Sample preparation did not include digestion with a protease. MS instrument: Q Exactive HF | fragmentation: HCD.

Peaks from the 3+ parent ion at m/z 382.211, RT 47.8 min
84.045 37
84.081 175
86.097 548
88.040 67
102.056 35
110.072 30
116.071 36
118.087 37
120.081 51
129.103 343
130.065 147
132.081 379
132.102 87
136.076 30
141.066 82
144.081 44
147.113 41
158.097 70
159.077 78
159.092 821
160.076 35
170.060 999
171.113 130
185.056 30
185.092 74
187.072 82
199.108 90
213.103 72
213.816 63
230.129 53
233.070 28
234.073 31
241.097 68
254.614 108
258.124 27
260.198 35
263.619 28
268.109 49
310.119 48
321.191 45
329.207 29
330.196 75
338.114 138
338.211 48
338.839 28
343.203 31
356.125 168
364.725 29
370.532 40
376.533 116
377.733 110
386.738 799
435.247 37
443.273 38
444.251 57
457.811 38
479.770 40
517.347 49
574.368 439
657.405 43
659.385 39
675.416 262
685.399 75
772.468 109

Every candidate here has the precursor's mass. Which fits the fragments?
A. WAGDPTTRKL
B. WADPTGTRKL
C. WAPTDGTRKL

B, namely WADPTGTRKL. Number of matched b and y ions: 6 for A, 11 for B and 7 for C.

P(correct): 0.99
Interpreted peaks: y1 at 132.102 | y2 at 260.198 | y4 at 517.347 | y5 at 574.368 | y6 at 675.416 | y6²⁺ at 338.211 | y7 at 772.468 | y7²⁺ at 386.738 | y8²⁺ at 444.251 | y9²⁺ at 479.770 | b2 at 258.124 | y6-H2O at 657.405 | y6-H2O²⁺ at 329.207 | y7-H2O²⁺ at 377.733 | y8-H2O²⁺ at 435.247 | a2 at 230.129 | parent-NH3³⁺ at 376.533 | int(TG-H2O) at 141.066 | int(TG) at 159.077 | int(PT-CO) at 171.113 | int(AD) at 187.072 | int(PT) at 199.108 | int(GTRK) at 443.273 | imm(K-NH3) at 84.081 | imm(L/I) at 86.097 | imm(D) at 88.040 | imm(W) at 159.092